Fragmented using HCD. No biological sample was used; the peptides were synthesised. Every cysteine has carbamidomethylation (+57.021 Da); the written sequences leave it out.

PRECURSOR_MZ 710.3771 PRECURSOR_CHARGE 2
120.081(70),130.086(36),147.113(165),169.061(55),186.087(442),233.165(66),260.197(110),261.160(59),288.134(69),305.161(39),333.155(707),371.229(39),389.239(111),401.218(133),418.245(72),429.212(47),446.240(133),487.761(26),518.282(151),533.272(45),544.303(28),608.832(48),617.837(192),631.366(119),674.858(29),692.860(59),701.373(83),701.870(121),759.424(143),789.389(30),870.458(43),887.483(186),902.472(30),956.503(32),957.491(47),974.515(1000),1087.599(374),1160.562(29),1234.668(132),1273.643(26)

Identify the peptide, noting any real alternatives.
ANFLSQQLEEIK (prob. 0.99)

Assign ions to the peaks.
147.113 (y1), 260.197 (y2), 389.239 (y3), 518.282 (y4), 631.366 (y5), 759.424 (y6), 887.483 (y7), 974.515 (y8), 487.761 (y8 2+), 1087.599 (y9), 544.303 (y9 2+), 1234.668 (y10), 617.837 (y10 2+), 674.858 (y11 2+), 186.087 (b2), 333.155 (b3), 446.240 (b4), 533.272 (b5), 789.389 (b7), 902.472 (b8), 1160.562 (b10), 1273.643 (b11), 130.086 (y1-NH3), 371.229 (y3-H2O), 870.458 (y7-NH3), 956.503 (y8-H2O), 957.491 (y8-NH3), 608.832 (y10-H2O 2+), 169.061 (b2-NH3), 429.212 (b4-NH3), 305.161 (a3), 418.245 (a4), 701.373 (parent-H2O 2+), 701.870 (parent-NH3 2+), 233.165 (int(FL-CO)), 261.160 (int(FL)), 120.081 (F immonium)